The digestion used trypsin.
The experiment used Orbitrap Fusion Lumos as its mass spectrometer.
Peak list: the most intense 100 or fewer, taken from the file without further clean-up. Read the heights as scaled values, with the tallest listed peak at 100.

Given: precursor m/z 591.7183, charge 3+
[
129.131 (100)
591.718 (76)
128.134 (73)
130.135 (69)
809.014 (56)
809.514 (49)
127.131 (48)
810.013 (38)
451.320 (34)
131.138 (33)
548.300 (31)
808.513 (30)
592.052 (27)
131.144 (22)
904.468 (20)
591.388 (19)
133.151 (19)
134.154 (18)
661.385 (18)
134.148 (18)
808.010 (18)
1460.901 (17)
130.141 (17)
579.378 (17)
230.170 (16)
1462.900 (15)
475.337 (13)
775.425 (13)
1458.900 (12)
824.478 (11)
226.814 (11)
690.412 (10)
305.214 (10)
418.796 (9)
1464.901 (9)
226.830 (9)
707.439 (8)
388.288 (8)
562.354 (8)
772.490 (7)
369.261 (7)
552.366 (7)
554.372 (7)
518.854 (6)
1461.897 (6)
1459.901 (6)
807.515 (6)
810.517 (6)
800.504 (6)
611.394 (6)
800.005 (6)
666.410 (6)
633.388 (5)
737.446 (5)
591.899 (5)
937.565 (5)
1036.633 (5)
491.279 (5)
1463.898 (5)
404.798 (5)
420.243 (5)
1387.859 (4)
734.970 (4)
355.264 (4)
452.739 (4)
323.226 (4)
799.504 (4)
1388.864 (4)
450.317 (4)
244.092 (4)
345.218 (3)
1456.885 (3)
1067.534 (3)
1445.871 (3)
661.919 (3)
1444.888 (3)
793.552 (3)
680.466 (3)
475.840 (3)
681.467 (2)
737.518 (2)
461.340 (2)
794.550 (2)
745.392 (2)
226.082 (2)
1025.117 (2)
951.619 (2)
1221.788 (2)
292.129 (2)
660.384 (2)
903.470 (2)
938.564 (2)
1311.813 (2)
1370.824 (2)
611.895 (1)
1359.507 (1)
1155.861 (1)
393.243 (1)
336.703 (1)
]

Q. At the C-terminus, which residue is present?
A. Lysine [K].

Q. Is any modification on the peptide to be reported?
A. Yes, it bears a TMTpro tag on the N-terminus, a TMTpro tag on K1 and a TMTpro tag on K8.

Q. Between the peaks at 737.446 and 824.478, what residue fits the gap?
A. The gap is 87.032, which matches serine (S), residue mass 87.032.

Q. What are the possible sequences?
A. [TMTpro]-K[TMTpro]VLSANTK[TMTpro]
Match probability: 0.99
Also possible: none found

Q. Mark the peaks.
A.
127.131 → reporter ion
128.134 → reporter ion
129.131 → reporter ion
130.135 → reporter ion
130.141 → reporter ion
131.138 → reporter ion
131.144 → reporter ion
133.151 → reporter ion
134.148 → reporter ion
134.154 → reporter ion
305.214 → tag ion
369.261 → b1^2+
418.796 → b2^2+
451.320 → y1
475.337 → b3^2+
475.840 → b3^2+ 13C
518.854 → b4^2+
552.366 → y2
554.372 → b5^2+
591.718 → precursor^3+
592.052 → precursor^3+ 13C
611.394 → b6^2+
611.895 → b6^2+ 13C
661.919 → b7^2+
666.410 → y3
737.446 → y4
737.518 → b1
824.478 → y5
937.565 → y6
938.564 → y6 13C
1036.633 → y7
1221.788 → b6
Probable second peptide in the scan: [TMTpro]-DAGLNEYQQK[TMTpro], 3+, precursor 591.99. Ions: b2 491.279, b3 548.300, y2 579.378, b4 661.385, y3 707.439, b5 775.425, b6 904.468, b7 1067.534